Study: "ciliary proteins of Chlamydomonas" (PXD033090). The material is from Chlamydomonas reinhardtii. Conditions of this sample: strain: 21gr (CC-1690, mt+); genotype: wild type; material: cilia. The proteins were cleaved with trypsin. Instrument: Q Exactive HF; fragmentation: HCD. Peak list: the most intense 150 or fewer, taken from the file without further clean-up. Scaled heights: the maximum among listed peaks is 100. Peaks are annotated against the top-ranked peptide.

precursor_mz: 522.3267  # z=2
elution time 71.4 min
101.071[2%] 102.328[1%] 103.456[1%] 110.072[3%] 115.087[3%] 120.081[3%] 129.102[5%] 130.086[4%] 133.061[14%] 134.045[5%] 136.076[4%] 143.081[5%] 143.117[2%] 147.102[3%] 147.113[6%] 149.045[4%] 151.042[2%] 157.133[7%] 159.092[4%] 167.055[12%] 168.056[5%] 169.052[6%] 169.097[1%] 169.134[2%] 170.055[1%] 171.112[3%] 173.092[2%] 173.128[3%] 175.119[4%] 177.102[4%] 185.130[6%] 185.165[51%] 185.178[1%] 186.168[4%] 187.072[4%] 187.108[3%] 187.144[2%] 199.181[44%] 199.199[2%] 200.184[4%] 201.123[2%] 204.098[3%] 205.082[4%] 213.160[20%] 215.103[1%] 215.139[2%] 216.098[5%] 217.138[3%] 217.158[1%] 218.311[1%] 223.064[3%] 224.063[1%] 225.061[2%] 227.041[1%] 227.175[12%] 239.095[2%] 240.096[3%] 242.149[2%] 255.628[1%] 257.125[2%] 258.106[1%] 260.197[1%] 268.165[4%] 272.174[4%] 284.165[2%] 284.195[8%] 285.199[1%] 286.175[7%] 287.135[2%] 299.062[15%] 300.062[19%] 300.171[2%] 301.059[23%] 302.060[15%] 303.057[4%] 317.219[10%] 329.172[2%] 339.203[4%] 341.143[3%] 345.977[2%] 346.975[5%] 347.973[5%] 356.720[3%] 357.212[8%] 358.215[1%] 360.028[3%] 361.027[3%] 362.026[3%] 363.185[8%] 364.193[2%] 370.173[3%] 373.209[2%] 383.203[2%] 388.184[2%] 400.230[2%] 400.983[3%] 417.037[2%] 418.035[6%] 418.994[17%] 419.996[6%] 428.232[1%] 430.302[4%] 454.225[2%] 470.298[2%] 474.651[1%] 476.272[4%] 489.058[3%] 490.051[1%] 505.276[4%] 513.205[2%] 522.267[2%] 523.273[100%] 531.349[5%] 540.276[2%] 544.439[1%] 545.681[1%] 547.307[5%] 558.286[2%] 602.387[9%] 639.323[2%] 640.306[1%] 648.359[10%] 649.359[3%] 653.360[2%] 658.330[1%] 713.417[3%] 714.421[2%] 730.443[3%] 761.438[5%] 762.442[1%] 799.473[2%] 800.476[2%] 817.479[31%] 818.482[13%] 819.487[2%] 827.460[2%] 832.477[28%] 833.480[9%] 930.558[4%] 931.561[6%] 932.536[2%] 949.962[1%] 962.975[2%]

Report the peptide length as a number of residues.
It contains 10 residues.

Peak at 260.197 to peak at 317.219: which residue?
Taking the difference yields 57.022, in agreement with glycine (G), residue mass 57.021.

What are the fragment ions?
147.113: y1, 260.197: y2, 317.219: y3, 430.302: y4, 531.349: y5, 602.387: y6, 730.443: y7, 817.479: y8, 930.558: y9, 227.175: b2, 129.102: y1-H2O, 130.086: y1-NH3, 713.417: y7-NH3, 356.720: y7-H2O++, 357.212: y7-NH3++, 799.473: y8-H2O, 199.181: a2, 268.165: int ATL-H2O, 286.175: int ATL, 287.135: int SQA, 388.184: int SQAT, 101.071: Imm-Q, 200.184: a2 13C, 714.421: y7-NH3 13C, 800.476: y8-H2O 13C, 818.482: y8 13C, 819.487: y8 13C2

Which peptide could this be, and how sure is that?
ILSQATLGLK, probability 0.99
Probably co-isolated: IVAITALSEK (2+, m/z 522.82): 213.160: b2, 284.195: b3, 363.185: y3, 476.272: y4, 547.307: y5, 648.359: y6, 761.438: y7, 832.477: y8